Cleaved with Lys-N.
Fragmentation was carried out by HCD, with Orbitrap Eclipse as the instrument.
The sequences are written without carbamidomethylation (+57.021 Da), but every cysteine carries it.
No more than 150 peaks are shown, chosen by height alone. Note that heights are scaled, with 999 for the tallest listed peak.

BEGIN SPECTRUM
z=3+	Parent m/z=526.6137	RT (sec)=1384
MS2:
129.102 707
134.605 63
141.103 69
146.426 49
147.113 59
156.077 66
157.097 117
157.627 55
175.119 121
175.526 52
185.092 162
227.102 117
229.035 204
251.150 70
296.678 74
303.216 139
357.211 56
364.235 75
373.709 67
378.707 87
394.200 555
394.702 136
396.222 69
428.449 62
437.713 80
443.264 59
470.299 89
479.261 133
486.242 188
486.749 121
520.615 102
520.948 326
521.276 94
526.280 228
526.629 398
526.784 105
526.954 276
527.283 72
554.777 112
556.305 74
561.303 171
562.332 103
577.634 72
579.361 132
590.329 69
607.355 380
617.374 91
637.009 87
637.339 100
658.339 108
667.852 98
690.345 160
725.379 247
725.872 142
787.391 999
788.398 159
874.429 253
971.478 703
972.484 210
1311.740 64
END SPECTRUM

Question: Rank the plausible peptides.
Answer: KDLLHPSPEEEKR
Assignment confidence: firm

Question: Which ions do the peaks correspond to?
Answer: y6+ = 787.391 | y8+ = 971.478 | y6++ = 394.200 | b5+ = 607.355 | precursor-NH3+++ = 520.948 | y7+ = 874.429 | y12++ = 725.379 | y8+ 13C = 972.484 | y8++ = 486.242 | y4+ = 561.303 | int PS = 185.092 | y5+ = 690.345 | y6+ 13C = 788.398 | y2+ = 303.216 | y6++ 13C = 394.702 | int DLLH = 479.261 | a5+ = 579.361 | y1+ = 175.119 | int PS-CO = 157.097 | b2-NH3+ = 227.102 | y9++ = 554.777 | precursor-H2O+++ = 520.615 | y11++ = 667.852 | b4+ = 470.299 | y7++ = 437.713 | int LLH = 364.235 | int LH = 251.150 | b5-NH3+ = 590.329 | b7++ = 396.222 | b3+ = 357.211

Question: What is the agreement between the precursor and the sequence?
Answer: By calculation the m/z is 526.6142, which means an error of -1.0 ppm.

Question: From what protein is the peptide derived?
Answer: Small ribosomal subunit protein eS27 (RPS27, P42677), residues 5 to 17.

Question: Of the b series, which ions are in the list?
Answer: b3, b4, b5 and b7.

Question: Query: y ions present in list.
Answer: y1, y2, y4, y5, y6, y7, y8, y9, y11 and y12.